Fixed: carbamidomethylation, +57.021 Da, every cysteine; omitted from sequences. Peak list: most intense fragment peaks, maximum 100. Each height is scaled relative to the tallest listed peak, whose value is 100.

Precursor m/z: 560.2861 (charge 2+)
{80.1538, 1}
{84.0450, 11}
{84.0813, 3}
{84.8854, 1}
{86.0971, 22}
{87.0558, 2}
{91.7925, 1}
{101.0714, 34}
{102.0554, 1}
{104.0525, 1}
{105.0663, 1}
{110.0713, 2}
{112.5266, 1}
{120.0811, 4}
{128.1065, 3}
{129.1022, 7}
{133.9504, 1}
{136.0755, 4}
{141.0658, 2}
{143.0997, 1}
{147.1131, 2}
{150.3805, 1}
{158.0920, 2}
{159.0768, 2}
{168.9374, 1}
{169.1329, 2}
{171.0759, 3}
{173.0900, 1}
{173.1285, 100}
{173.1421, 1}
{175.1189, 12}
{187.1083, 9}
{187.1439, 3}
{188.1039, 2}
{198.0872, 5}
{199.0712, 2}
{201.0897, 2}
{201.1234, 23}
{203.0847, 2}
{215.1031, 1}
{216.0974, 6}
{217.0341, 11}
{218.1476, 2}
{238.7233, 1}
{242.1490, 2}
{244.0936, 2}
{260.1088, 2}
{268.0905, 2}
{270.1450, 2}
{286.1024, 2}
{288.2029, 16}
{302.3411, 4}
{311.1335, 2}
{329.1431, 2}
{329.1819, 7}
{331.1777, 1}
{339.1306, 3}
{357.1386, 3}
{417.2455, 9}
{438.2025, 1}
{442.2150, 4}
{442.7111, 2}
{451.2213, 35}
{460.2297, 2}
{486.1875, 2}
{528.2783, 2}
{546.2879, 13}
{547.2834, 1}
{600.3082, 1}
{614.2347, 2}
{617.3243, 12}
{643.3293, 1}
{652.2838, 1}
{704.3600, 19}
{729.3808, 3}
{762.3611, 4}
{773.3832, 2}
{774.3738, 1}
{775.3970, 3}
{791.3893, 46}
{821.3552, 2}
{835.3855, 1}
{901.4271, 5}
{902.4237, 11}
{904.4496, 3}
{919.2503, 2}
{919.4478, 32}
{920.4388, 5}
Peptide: SIQSSAEELR (99%)
Modified residues: none; Bond coverage: 8 of 9; Protein's organism: Giardia duodenalis
Assignments: 84.0450 immonium E-H2O, 86.0971 immonium L/I, 101.0714 immonium Q, 102.0554 immonium E, 141.0658 internal-SA-H2O, 158.0920 y1-NH3, 159.0768 internal-SA, 173.1285 a2, 175.1189 y1, 188.1039 internal-QS-CO, 198.0872 internal-QS-H2O, 201.1234 b2, 216.0974 internal-QS, 242.1490 internal-IQ, 288.2029 y2, 329.1819 b3, 417.2455 y3, 451.2213 y8-H2O++, 460.2297 y8++, 528.2783 y4-H2O, 546.2879 y4, 617.3243 y5, 704.3600 y6, 773.3832 y7-H2O, 791.3893 y7, 902.4237 y8-NH3, 919.4478 y8

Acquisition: Organism: Giardia duodenalis assemblage B. Conditions of this sample: strain: WBC6; material: trophozoites; genotype: wild type (untransfected); medium: modified TYI-S-33. The peptides come from proteins digested with trypsin. The measurements used Q Exactive HF as the mass spectrometer and HCD for fragmentation.